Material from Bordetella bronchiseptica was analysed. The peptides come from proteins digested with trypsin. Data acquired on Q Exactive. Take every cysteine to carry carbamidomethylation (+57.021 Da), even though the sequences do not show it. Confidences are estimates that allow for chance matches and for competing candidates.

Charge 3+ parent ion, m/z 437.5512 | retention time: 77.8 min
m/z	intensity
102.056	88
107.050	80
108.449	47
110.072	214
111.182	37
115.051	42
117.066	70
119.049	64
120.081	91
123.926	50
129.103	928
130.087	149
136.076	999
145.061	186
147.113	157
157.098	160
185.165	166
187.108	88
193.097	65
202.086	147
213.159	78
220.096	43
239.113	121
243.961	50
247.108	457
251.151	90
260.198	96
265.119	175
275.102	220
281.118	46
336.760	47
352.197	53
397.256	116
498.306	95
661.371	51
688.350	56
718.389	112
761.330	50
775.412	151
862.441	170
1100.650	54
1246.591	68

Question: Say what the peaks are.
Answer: 147.113 (y1 +K) | 260.198 (y2 +L) | 397.256 (y3 +H) | 498.306 (y4 +T) | 661.371 (y5 +Y) | 718.389 (y6 +G) | 775.412 (y7 +G) | 862.441 (y8 +S) | 129.103 (y1-H2O) | 130.087 (y1-NH3) | 275.102 (b2-H2O) | 102.056 (a1) | 265.119 (a2) | 115.051 (internal GG) | 117.066 (internal SG-CO) | 145.061 (internal SG) | 157.098 (internal GV) | 187.108 (internal VS) | 239.113 (internal TH) | 251.151 (internal HL) | 352.197 (internal THL) | 110.072 (imm H) | 136.076 (imm Y)

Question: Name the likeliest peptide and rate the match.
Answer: EYGVSGGYTHLK, 99%

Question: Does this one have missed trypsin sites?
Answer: Count: 0.

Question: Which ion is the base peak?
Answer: m/z 136.076 corresponds to imm Y, i.e. the immonium ion of tyrosine.

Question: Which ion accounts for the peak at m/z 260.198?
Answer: What appears at m/z 260.198 is y2, namely the last 2 residues (LK), charge 1+.